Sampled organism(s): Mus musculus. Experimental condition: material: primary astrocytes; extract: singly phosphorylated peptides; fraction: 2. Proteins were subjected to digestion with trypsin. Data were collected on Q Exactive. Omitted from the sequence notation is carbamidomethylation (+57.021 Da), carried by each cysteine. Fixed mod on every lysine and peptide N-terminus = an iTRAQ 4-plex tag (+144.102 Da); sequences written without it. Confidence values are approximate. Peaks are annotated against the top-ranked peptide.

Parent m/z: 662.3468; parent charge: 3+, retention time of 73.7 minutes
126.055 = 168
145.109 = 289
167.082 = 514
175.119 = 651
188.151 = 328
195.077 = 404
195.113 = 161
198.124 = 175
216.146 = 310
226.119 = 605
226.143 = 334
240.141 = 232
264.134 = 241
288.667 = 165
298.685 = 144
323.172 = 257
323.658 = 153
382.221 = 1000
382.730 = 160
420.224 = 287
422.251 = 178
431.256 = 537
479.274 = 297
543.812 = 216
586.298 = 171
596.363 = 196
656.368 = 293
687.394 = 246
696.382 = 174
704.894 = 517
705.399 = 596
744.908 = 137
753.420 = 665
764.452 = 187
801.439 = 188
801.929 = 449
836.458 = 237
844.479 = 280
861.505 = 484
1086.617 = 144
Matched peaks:
| m/z | ion |
|---|---|
| 175.119 | y1 +R |
| 596.363 | y5 |
| 298.685 | y5^2 |
| 764.452 | y7 +PA |
| 382.730 | y7^2 |
| 861.505 | y8 +P |
| 431.256 | y8^2 |
| 1086.617 | y10 +PQ |
| 543.812 | y10^2 |
| 656.368 | y12^2 +PQ |
| 704.894 | y13^2 +P |
| 753.420 | y14^2 +P |
| 216.146 | b1 +A |
| 844.479 | y8-NH3 |
| 696.382 | y13-NH3^2 |
| 744.908 | y14-NH3^2 |
| 836.458 | y16-H3PO4^2 |
| 382.221 | b3-H3PO4 |
| 479.274 | b4-H3PO4 |
| 801.439 | b7-H3PO4 |
| 188.151 | a1 |
| 195.113 | int(PP) |
| 198.124 | int(PQ-CO) |
| 226.119 | int(PQ) |
| 323.172 | int(PPQ) |
| 420.224 | int(PPPQ) |
| 422.251 | int(PPAR) |
| 145.109 | intact tag |
| 705.399 | y13^2+i |
Candidate peptides:
  APS[Phospho]PPPQPQPPAPPARR	confident
PTMs: phosphorylation on S3
Formula: C83[13C]3H138N26[15N]O25P
Theoretical neutral mass: 1984.0166 Da
Precursor error: +1.0 ppm
Intensity explained: 76%
Cleavages seen: 9 of 16
Protein: Pleckstrin homology domain-containing family G member 2 (Plekhg2, Q6KAU7)
Residues: 1275-1291
Protein's organism: Mus musculus
Stretches of unproven order: P2-S3, P6-Q7, P8-Q9, P11-A12, P13-R16